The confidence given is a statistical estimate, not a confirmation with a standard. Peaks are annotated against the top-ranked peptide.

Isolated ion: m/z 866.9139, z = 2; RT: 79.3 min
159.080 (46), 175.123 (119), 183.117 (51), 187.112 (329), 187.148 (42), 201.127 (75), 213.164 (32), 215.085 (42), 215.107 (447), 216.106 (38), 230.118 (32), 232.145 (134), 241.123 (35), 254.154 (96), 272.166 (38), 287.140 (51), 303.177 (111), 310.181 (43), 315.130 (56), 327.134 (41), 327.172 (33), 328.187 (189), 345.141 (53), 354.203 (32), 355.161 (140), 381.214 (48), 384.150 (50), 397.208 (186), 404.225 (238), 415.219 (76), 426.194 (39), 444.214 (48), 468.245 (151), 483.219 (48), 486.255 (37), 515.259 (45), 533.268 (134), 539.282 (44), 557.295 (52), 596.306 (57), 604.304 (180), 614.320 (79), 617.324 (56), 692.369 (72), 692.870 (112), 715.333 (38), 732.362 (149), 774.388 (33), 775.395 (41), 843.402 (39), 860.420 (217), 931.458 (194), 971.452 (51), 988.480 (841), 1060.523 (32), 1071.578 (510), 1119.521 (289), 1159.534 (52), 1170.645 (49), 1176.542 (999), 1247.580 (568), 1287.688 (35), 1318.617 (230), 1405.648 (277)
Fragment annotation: y3 at 303.177 | b3 at 328.187 | b4-H2O at 397.208 | y4 at 404.225 | b4 at 415.219 | b5-H2O at 468.245 | b5 at 486.255 | y5-H2O at 515.259 | y5 at 533.268 | b6-H2O at 539.282 | b6 at 557.295 | b7-H2O at 596.306 | y6 at 604.304 | b7 at 614.320 | y7-NH3 at 715.333 | y7 at 732.362 | y8-NH3 at 843.402 | y8 at 860.420 | y9 at 931.458 | y10-NH3 at 971.452 | y10 at 988.480 | y11 at 1119.521 | y12 at 1176.542 | y13 at 1247.580 | y14 at 1318.617 | y15 at 1405.648
Rank 1: DVLSAAGMGAQQAETAGR
Estimated confidence: firm, 99%
PTMs: none
Molecular formula: C69H117N23O27S
Theoretical neutral mass: 1731.8210 Da
Mass error: -4.5 ppm
Backbone bonds with an ion: 13 of 17
Protein match: Peptidoglycan binding domain protein (SPO1354, Q5LTQ9)
Protein positions: 601-618

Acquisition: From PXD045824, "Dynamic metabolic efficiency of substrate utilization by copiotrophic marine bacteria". Species listed for the study: Alteromonas macleodii and Ruegeria pomeroyi DSS-3. Conditions of this sample: strain: DSS-3; material: cells; medium: glucose + acetate. Proteolytic enzyme: trypsin. MS used: Orbitrap Fusion.